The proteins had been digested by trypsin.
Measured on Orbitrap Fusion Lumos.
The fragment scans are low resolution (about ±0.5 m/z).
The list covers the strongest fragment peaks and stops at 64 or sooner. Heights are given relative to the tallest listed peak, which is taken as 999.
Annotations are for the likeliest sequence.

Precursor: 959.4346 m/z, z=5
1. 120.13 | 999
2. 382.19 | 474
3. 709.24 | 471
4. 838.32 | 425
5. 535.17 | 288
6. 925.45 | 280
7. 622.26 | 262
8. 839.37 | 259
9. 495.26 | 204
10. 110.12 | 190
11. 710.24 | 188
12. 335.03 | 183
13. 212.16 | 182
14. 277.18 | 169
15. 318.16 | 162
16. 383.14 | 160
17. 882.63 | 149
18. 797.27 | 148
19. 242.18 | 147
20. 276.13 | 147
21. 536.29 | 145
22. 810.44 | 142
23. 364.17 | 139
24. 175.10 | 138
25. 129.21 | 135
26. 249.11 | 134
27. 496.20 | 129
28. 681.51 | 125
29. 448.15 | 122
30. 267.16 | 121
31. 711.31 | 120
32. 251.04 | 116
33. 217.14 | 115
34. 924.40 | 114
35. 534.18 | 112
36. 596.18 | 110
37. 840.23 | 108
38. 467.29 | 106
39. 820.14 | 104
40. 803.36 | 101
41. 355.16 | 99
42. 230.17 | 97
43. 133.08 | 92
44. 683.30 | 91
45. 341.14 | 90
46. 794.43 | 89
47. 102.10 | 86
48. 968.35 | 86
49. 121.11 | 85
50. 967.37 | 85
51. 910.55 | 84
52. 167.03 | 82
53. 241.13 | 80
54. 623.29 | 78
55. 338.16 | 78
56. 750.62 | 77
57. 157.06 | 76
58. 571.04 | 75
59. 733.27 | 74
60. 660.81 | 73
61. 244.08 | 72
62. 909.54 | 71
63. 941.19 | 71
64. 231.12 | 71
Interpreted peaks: 110.12 (immonium H); 120.13 (immonium F); 157.06 (y1-H2O); 175.10 (y1); 217.14 (a2); 335.03 (y2); 355.16 (y6(2+)); 364.17 (b3-H2O); 382.19 (b3); 383.14 (b3+i); 448.15 (y3); 467.29 (a4); 495.26 (b4); 535.17 (y4); 622.26 (y5); 623.29 (y5+i); 683.30 (b6); 709.24 (y6); 710.24 (y6+i); 838.32 (y7); 839.37 (y7+i); 967.37 (y8)
Best candidate: LMHLTSEELNPNPDKEKPPC[+57.0215]NAQELEEC[+57.0215]DIFFEESSSLC[+57.0215]R
Match probability: 90%
Modifications: carbamidomethylation on C20, carbamidomethylation on C28 and carbamidomethylation on C39 | Elemental formula: C202H314N54O73S4 | Mass error: -0.7 ppm | Share of listed intensity explained: 52% | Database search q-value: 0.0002 | Measured neutral mass: 4792.137 Da | Residues the ladder does not order: L1-H3, T5-S6, E7-F32